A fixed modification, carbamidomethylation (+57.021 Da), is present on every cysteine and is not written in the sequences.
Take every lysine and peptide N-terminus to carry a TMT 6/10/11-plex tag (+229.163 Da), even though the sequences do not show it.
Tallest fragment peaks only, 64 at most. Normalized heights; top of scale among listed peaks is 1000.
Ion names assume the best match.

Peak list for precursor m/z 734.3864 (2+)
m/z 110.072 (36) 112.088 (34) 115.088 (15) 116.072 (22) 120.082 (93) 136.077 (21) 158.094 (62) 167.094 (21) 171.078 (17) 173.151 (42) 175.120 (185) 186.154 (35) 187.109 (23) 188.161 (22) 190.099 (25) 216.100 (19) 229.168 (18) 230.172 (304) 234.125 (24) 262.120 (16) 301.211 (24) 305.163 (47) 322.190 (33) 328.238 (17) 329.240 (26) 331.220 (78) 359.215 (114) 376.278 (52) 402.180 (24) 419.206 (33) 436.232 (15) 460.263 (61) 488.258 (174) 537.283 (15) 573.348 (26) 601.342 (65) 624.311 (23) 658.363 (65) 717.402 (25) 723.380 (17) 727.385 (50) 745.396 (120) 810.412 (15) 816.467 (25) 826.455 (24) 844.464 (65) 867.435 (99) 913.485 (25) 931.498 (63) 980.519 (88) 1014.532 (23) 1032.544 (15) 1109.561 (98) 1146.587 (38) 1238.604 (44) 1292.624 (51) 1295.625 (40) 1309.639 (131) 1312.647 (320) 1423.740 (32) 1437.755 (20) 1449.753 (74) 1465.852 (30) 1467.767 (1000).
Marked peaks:
m/z 175.120: y1
m/z 322.190: y2
m/z 436.232: y3
m/z 537.283: y4
m/z 624.311: y5
m/z 723.380: y6
m/z 810.412: y7
m/z 867.435: y8
m/z 980.519: y9
m/z 1109.561: y10
m/z 359.215: b1
m/z 488.258: b2
m/z 601.342: b3
m/z 658.363: b4
m/z 745.396: b5
m/z 844.464: b6
m/z 931.498: b7
m/z 1032.544: b8
m/z 1146.587: b9
m/z 158.094: y1-NH3
m/z 305.163: y2-NH3
m/z 419.206: y3-NH3
m/z 727.385: b5-H2O
m/z 826.455: b6-H2O
m/z 913.485: b7-H2O
m/z 1014.532: b8-H2O
m/z 331.220: a1
m/z 460.263: a2
m/z 573.348: a3
m/z 717.402: a5
m/z 816.467: a6
m/z 1467.767: prec
m/z 187.109: int(SV)
m/z 216.100: int(TN)
m/z 234.125: int(NF-CO)
m/z 262.120: int(NF)
m/z 112.088: immonium R-NH3
m/z 120.082: immonium F
m/z 230.172: cleaved tag
First choice: EEIGSVSTNFR (confidence 99%)
PTMs: only the fixed ones
Formula: C60[13C]4H103N16[15N]O22
Precursor mass error: +1.0 ppm
Bonds covered: 10 of 10
Observed mass: 1466.758 Da
Termini: one end was not made by the enzyme
Residues the ladder does not order: none

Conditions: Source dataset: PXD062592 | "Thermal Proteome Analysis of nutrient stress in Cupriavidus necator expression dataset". Organism of origin: Cupriavidus necator H16. Conditions of this sample: strain: H16; material: cells. Proteins were cut into peptides with trypsin. Note that the instrument was Q Exactive. Where isotope peaks gave a fragment's charge, it was converted to its singly charged m/z.